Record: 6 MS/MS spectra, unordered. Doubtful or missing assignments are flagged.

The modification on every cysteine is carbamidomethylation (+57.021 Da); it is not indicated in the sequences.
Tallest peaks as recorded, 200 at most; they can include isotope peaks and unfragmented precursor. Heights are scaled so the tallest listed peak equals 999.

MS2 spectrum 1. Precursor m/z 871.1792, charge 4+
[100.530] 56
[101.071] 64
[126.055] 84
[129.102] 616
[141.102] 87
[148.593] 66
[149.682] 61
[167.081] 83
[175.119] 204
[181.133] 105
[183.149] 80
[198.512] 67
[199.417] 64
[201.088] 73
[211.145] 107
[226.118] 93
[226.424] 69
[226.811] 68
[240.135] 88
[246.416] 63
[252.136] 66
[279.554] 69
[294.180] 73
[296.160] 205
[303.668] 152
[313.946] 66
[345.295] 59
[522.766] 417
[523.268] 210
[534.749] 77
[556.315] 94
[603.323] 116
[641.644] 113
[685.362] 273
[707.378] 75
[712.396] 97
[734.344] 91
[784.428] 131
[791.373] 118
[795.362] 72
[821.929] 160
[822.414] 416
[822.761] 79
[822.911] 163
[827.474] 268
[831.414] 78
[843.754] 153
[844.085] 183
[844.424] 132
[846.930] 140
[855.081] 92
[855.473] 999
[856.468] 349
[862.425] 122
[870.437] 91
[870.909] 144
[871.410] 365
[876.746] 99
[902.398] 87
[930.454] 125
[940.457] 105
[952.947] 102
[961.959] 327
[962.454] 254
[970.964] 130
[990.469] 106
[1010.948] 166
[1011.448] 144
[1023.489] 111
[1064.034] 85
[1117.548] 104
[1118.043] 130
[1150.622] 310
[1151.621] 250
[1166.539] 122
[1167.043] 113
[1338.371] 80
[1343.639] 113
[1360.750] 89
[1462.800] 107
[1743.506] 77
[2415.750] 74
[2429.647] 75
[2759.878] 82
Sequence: unassigned

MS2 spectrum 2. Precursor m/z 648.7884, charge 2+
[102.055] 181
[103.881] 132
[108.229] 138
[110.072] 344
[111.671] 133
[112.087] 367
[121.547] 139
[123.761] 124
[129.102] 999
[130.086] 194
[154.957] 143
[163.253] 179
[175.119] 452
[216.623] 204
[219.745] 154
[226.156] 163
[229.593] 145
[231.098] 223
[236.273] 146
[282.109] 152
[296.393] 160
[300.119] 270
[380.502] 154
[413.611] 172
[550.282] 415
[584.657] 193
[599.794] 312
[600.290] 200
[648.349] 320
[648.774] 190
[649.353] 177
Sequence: unidentified

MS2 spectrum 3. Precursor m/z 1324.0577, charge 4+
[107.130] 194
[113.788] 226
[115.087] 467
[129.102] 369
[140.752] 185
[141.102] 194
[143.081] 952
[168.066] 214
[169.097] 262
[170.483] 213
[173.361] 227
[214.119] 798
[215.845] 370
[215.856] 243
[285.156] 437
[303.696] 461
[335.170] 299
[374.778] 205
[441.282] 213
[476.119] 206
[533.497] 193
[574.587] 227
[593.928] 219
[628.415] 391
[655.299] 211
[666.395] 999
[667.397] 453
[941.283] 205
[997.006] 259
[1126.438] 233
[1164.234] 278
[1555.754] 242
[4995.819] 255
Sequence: no reliable match

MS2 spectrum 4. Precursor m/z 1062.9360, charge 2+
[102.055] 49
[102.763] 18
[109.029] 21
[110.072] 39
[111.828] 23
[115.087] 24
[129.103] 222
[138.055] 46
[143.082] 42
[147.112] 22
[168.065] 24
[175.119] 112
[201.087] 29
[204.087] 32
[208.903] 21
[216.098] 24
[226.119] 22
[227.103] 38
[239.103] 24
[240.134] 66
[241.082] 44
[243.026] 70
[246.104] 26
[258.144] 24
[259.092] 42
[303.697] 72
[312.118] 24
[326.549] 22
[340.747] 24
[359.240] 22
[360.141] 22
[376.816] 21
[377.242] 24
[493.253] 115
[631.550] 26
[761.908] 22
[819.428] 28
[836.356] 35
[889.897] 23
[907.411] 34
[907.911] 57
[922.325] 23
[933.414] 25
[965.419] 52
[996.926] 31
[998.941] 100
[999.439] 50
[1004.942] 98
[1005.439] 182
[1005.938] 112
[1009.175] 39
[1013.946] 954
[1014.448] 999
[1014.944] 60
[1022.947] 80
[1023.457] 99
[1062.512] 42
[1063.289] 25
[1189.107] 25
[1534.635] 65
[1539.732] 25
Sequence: no reliable match

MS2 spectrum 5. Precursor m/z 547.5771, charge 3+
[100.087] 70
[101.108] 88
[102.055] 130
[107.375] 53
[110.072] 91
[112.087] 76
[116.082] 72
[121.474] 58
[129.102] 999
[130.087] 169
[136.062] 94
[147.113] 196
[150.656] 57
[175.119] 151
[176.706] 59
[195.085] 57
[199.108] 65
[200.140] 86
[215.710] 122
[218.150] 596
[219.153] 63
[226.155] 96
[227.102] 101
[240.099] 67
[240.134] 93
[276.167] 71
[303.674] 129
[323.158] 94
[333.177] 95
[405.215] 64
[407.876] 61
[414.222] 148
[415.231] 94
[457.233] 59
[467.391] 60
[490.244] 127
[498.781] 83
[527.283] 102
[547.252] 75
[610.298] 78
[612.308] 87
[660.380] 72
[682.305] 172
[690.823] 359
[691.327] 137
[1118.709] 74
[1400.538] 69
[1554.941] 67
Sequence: unknown

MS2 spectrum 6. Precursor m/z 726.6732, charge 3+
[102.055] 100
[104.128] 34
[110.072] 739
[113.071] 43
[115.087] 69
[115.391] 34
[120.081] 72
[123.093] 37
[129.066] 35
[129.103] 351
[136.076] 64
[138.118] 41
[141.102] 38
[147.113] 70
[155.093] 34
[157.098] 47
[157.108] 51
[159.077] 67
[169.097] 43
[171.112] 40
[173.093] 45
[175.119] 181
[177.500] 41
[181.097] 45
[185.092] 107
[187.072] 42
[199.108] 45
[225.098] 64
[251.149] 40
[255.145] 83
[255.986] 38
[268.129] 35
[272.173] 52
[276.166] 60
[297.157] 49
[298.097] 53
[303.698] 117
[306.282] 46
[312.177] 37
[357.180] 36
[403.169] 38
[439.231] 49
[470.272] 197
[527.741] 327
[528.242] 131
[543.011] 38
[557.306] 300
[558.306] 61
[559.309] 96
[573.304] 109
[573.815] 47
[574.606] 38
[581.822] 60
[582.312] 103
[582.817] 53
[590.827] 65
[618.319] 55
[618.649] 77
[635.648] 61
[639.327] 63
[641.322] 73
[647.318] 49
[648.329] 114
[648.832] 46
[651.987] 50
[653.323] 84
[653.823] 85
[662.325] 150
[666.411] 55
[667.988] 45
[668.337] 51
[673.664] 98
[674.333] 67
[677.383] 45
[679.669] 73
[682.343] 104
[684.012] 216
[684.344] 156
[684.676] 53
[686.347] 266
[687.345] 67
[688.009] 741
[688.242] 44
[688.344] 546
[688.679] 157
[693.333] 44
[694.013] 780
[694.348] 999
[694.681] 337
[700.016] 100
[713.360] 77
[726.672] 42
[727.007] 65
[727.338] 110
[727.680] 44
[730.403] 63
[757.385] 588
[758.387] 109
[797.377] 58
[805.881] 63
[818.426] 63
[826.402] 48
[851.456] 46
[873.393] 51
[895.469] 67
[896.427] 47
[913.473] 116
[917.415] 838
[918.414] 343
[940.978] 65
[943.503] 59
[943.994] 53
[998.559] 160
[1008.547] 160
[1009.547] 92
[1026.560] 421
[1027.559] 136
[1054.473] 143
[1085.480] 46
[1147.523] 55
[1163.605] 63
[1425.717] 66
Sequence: ASSLRVET(ph)SLHCAESPTPR
Conf.: 45%
Runners-up: ASSLRVETS(ph)LHCAESPTPR 20%; ASS(ph)LRVETSLHCAESPTPR 20%; AS(ph)SLRVETSLHCAESPTPR 10%
Protein match: Uncharacterized protein C17orf100 (C17orf100, A8MU93)
Residues: 87-105
Species: Homo sapiens
Annotation (first sequence):
ion	m/z
imm(E)	102.055
imm(H)	110.072
internal-SP-CO	157.098
y1-H2O	157.108
b2	159.077
internal-PT-CO	171.112
y1	175.119
internal-PT-H2O	181.097
internal-SP	185.092
internal-PT	199.108
internal-LH	251.149
y2-NH3	255.145
y2	272.173
internal-HC	298.097
y4	470.272
y9++	527.741
y9++ M+1	528.242
y5	557.306
y5 M+1	558.306
b11-H3PO4++	582.312
b11-H3PO4++ M+1	582.817
b12-H3PO4++	662.325
y6-H2O	668.337
y6	686.347
y6 M+1	687.345
prec-H3PO4+++	694.013
prec-H3PO4+++ M+1	694.348
prec-H3PO4+++ M+2	694.681
prec+++	726.672
prec+++ M+1	727.007
prec+++ M+2	727.338
prec+++ M+3	727.680
y7	757.385
y7 M+1	758.387
b15-H3PO4++	805.881
b9-H3PO4	913.473
y8	917.415
y8 M+1	918.414
b10-H3PO4	1026.560
b10-H3PO4 M+1	1027.559
y9	1054.473

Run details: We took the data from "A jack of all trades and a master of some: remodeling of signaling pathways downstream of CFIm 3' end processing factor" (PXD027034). Sample source (organism): Homo sapiens. Acquisition was done on Q Exactive HF.